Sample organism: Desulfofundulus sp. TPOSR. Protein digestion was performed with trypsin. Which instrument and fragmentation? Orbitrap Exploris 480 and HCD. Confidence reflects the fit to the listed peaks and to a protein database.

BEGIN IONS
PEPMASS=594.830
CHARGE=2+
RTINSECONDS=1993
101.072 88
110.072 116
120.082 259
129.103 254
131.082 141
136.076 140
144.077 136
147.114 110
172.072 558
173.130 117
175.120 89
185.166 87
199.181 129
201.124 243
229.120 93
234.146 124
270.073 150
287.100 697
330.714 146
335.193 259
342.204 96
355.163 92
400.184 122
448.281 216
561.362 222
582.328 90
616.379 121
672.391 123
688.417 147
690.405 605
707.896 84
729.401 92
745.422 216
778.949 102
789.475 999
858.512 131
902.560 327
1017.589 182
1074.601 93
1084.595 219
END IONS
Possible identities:
* NGDIVEILTSK: 0.99
Mods: none
Chemical formula: C51H89N13O19
Bonds covered: 10 of 10
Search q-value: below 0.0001
Protein match: GTP diphosphokinase (SAMN02745219_03271, A0A1M6LXS8)
Precursor neutral mass: 1187.645 Da
Stretches of unproven order: none
Annotation:
129.10	y1-H2O
144.08	a2
147.11	y1
172.07	b2
201.12	DI-CO internal
229.12	DI internal
234.15	y2
270.07	b3-NH3
287.10	b3
335.19	y3
342.20	IVE internal
400.18	b4
448.28	y4
561.36	y5
672.39	y6-H2O
690.41	y6
789.48	y7
902.56	y8
1017.59	y9
1074.60	y10